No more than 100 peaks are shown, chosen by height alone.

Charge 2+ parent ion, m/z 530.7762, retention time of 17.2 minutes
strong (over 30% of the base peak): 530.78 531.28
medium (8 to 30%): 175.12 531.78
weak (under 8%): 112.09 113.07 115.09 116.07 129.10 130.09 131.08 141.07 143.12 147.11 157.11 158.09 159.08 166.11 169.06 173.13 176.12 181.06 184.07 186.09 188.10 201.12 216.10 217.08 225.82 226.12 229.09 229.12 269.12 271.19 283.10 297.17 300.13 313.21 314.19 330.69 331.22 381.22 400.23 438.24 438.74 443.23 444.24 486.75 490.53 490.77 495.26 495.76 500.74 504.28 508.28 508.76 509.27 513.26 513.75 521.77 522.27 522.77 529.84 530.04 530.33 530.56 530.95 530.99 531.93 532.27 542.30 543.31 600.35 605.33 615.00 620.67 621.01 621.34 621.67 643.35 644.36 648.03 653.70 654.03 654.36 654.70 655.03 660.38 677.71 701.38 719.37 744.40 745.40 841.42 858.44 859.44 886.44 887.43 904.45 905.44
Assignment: ANNTTVERR (confident)
Modified residues: none | Calculated monoisotopic mass: 1059.5421 Da | Matched intensity: 72% | From protein: Actin-like protein 6A (ACTL6A, O96019) | Location: 382-390 | Organism: Homo sapiens | Observed mass: 1059.538 Da | Termini: one end was not made by the enzyme
Fragment annotation:
| m/z | ion |
|---|---|
| 175.12 | y1 |
| 331.22 | y2 |
| 660.38 | y5 |
| 330.69 | y5++ |
| 381.22 | y6++ |
| 438.24 | y7++ |
| 495.26 | y8++ |
| 186.09 | b2 |
| 300.13 | b3 |
| 886.44 | b8 |
| 157.11 | y1-H2O |
| 313.21 | y2-H2O |
| 314.19 | y2-NH3 |
| 443.23 | y3-NH3 |
| 542.30 | y4-NH3 |
| 643.35 | y5-NH3 |
| 744.40 | y6-NH3 |
| 858.44 | y7-NH3 |
| 486.75 | y8-NH3++ |
| 169.06 | b2-NH3 |
| 283.10 | b3-NH3 |
| 158.09 | a2 |
| 521.77 | precursor-H2O++ |
| 522.27 | precursor-NH3++ |
| 530.78 | precursor++ |
| 112.09 | immonium R-NH3 |
| 176.12 | y1 13C |
| 438.74 | y7++ 13C |
| 444.24 | y3-NH3 13C |
| 495.76 | y8++ 13C |
| 522.77 | precursor-NH3++ 13C |
| 531.28 | precursor++ 13C |
| 531.78 | precursor++ 13C2 |
| 543.31 | y4-NH3 13C |
| 644.36 | y5-NH3 13C |
| 745.40 | y6-NH3 13C |
| 859.44 | y7-NH3 13C |

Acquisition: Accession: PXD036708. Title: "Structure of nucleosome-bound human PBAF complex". The analysed material came from Homo sapiens. The sample: strain: Expi293F; material: purified recombinant PBAF complex bound to acetylated nucleosome; treatment: DSS cross-linking with ADP-BeF3. Digestion enzyme: trypsin. MS/MS on Q Exactive, fragmentation by HCD.